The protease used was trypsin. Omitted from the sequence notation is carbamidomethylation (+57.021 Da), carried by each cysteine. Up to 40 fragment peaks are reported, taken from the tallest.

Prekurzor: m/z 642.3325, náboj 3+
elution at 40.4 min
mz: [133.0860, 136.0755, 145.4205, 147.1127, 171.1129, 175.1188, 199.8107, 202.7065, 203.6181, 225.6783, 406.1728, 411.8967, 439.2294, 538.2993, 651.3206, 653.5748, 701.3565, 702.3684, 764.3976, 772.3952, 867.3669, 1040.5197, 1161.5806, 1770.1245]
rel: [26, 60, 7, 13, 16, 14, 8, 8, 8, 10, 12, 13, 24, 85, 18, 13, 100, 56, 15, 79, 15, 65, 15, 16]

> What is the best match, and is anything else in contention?
1. IGAASHNIFEIAYVYTR	99%

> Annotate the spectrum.
136.0755  Imm-Y
171.1129  b2+
175.1188  y1+
439.2294  y3+
538.2993  y4+
651.3206  b7+
701.3565  y5+
764.3976  b8+
772.3952  y6+
1040.5197  b10+
1161.5806  y9+

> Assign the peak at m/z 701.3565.
m/z 701.3565 corresponds to y5+, i.e. the last 5 residues (YVYTR), charge 1+.

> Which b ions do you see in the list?
b2, b7, b8 and b10.

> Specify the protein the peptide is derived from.
L-glutamate gamma-semialdehyde dehydrogenase (F7218_02085, A0A7K1NZN3, Helicobacter pylori), residues 337 to 353; number of other genes with the same peptide: 32.